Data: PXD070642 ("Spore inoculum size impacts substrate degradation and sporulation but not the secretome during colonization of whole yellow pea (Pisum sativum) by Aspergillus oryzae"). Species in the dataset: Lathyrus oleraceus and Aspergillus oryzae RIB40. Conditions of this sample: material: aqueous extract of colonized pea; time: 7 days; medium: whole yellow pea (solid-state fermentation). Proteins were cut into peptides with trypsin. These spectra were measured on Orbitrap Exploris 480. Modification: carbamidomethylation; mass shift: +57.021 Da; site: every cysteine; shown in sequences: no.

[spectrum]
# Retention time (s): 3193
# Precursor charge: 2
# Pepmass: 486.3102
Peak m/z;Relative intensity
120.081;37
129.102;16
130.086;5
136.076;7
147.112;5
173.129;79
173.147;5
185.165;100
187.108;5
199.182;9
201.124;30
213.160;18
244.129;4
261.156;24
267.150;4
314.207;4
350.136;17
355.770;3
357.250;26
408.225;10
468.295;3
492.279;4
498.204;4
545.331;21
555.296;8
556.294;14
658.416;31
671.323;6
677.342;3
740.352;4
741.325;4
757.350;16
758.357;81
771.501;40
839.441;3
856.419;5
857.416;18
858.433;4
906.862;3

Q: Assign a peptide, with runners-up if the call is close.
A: SIILSTPLK (secure, 99%)

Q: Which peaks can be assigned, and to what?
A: 129.102 y1-H2O; 130.086 y1-NH3; 147.112 y1; 173.129 a2; 201.124 b2; 314.207 b3; 357.250 y3; 545.331 y5; 658.416 y6; 771.501 y7